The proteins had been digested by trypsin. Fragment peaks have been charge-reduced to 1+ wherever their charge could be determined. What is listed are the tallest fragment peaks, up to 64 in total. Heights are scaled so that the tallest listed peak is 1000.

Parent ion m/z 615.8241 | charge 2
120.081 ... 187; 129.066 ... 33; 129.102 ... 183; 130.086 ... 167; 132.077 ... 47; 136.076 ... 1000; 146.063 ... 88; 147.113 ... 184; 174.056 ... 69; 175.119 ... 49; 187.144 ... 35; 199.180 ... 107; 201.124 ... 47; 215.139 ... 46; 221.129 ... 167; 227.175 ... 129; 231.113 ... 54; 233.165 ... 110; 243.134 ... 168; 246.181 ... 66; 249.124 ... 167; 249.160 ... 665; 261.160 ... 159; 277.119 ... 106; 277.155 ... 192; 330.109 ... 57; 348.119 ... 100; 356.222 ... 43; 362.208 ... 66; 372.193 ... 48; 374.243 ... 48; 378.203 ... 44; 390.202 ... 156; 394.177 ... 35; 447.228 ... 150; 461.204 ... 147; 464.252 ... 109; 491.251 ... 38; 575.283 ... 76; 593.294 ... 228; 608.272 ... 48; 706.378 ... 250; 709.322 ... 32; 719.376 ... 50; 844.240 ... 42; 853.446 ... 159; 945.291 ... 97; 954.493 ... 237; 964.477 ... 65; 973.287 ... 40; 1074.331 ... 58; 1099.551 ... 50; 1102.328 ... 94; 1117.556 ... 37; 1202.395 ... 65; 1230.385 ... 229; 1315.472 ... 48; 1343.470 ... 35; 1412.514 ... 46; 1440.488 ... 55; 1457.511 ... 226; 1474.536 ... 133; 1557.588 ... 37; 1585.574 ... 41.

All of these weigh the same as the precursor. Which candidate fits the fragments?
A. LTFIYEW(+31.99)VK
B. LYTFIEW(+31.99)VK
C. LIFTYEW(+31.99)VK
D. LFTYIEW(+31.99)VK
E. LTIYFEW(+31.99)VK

B, LYTFIEW(+31.99)VK.

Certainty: highly likely
Peak identities: 136.076 Imm-Y | 249.160 a2 | 706.378 y5 | 954.493 y7 | 593.294 y4 | 277.155 b2 | 120.081 Imm-F | 147.113 y1 | 129.102 y1-H2O | 243.134 int. IE | 249.124 int. TF | 221.129 int. TF-CO | 130.086 y1-NH3 | 261.160 int. FI | 853.446 y6 | 390.202 int. FIE | 447.228 y3-NH3 | 461.204 int. IEW(+31.99) | 233.165 int. FI-CO | 464.252 y3 | 348.119 int. EW(+31.99) | 575.283 y4-H2O | 362.208 int. TFI | 246.181 y2 | 330.109 int. EW(+31.99)-H2O | 231.113 int. TF-H2O | 1099.551 y8-H2O | 608.272 int. FIEW(+31.99) | 372.193 int. FIE-H2O | 215.139 int. IE-CO | 378.203 b3 | 491.251 int. TFIE | 1117.556 y8